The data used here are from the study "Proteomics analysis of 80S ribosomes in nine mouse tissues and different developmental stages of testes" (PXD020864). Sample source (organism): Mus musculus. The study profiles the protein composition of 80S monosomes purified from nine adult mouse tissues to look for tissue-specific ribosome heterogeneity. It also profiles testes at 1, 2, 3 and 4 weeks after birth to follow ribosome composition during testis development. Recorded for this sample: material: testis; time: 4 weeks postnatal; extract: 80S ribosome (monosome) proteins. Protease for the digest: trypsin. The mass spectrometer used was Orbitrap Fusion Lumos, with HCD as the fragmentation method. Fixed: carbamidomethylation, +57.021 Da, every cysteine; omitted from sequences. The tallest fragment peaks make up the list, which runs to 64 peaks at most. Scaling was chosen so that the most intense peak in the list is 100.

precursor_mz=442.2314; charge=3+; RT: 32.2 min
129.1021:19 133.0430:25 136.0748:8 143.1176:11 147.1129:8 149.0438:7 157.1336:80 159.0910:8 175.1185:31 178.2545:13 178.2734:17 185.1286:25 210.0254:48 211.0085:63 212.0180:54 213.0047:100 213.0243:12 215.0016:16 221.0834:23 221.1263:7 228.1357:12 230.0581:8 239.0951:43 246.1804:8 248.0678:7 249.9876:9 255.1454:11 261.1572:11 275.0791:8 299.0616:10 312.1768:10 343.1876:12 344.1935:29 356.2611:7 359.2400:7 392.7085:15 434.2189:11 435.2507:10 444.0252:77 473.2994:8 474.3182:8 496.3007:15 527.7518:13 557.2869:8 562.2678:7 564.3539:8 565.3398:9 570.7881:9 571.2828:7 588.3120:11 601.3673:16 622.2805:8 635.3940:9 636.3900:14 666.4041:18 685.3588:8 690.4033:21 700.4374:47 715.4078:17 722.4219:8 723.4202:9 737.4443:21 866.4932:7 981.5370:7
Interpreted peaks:
175.12: y1 +R
359.24: y3 +AL
496.30: y4 +H
666.40: y6 +GL
737.44: y7 +A
866.49: y8 +E
570.79: y10++ +CN
185.13: b2 +AL
562.27: y10-NH3++
157.13: a2
133.04: imm(C(cam))
Match: ALCNEAGLHALR [99%]
Mods: only the fixed ones
Molecular formula: C55H93N19O17S
Bond coverage: 7 of 11
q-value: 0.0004
From protein: ATPase family gene 2 protein homolog A (Afg2a, Q3UMC0)
Position in protein: 566-577
Neutral mass: 1323.672 Da
Residues whose order the peaks leave open: A1-L2, C3-N4, G7-L8, A10-L11